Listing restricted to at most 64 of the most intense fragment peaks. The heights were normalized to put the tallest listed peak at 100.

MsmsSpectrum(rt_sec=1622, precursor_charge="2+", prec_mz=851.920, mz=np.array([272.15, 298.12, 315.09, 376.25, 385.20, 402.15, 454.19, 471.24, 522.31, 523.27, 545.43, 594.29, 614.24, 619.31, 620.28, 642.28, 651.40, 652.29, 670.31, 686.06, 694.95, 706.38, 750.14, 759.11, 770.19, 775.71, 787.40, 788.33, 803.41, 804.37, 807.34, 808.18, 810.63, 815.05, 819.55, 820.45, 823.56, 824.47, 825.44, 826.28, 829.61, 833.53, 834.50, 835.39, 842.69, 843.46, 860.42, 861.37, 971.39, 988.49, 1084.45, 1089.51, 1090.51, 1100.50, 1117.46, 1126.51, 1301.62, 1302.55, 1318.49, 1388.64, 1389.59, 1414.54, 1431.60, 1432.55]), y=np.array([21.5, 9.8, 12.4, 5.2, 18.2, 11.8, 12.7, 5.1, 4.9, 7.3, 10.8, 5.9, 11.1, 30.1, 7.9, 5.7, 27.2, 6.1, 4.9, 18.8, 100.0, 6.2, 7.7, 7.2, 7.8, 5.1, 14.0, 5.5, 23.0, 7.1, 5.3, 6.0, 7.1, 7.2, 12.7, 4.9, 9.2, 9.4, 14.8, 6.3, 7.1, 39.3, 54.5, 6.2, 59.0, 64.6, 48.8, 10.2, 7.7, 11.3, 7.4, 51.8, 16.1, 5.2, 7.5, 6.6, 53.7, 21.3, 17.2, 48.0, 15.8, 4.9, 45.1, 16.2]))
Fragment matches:
y2 +PR	272.15
y3 +L	385.20
y4 +H	522.31
y5 +P	619.31
y6 +S	706.38
y7 +P	803.41
y8 +G	860.42
y9 +Q	988.49
y10 +T	1089.51
y10++	545.43
y12 +PD	1301.62
y12++	651.40
y13 +S	1388.64
y13++	694.95
b2 +WQ	315.09
b3 +S	402.15
b5 +PD	614.24
b10	1084.45
b12 +PH	1318.49
b13 +L	1431.60
y9-NH3	971.39
y12-H2O++	642.28
b2-NH3	298.12
b7-H2O	825.44
b13-NH3	1414.54
a4	471.24
p-H2O++	842.69
y5 M+1	620.28
y7 M+1	804.37
y8 M+1	861.37
y10 M+1	1090.51
y12 M+1	1302.55
y13 M+1	1389.59
b13 M+1	1432.55
Top hit: WQSPDTQGPSPHLPR, probability 0.99
Chemical formula: C75H111N23O23 | Calculated mass: 1701.8223 Da | Matched intensity: 67% | Neutral mass: 1701.825 Da

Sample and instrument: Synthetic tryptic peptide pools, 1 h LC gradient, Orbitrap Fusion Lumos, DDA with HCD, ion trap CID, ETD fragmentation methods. Conditions of this sample: run type: standard; material: synthetic tryptic peptide pool. Fragmented using CID. Expect fragment mass errors of up to 0.5 m/z. Source: synthetic peptides.